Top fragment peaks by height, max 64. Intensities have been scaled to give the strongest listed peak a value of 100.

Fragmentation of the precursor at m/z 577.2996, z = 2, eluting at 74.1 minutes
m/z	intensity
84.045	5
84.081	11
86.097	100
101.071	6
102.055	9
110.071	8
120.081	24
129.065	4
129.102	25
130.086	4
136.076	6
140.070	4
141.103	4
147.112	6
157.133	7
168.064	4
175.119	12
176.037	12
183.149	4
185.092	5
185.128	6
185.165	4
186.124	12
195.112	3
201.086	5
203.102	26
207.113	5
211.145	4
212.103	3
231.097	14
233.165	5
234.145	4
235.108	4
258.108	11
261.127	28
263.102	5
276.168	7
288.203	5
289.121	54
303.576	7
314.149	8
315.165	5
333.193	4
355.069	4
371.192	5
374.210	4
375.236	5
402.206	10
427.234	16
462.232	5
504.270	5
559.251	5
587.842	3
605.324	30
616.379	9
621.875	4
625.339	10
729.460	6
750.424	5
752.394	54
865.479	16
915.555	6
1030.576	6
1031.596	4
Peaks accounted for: 84.045 is E-18 immonium, 86.097 is L/I immonium, 102.055 is E immonium, 120.081 is F immonium, 175.119 is y1, 176.037 is b1, 203.102 is TE-28 internal, 231.097 is TE internal, 261.127 is a2, 276.168 is y2, 289.121 is b2, 374.210 is a3, 375.236 is y3, 402.206 is b3, 605.324 is y5, 752.394 is y6, 865.479 is y7
Match: (fo)-M(ox)LLFTEVTR
ID confidence: good, 90%
PTMs: formylation on the N-terminus and oxidation on M1
Formula: C51H84N12O16S
Bonds covered: 7 of 8
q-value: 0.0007
From protein: Rab GDP dissociation inhibitor beta (GDI2, P50397)

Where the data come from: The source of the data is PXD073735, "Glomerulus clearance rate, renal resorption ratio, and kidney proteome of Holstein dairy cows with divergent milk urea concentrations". Species: Bos taurus. Sample conditions: strain: German Holstein; material: kidney cortex and medulla; medium: total mixed ration, 15% crude protein. Enzyme used for proteolysis: trypsin. Data were collected on Q Exactive HF.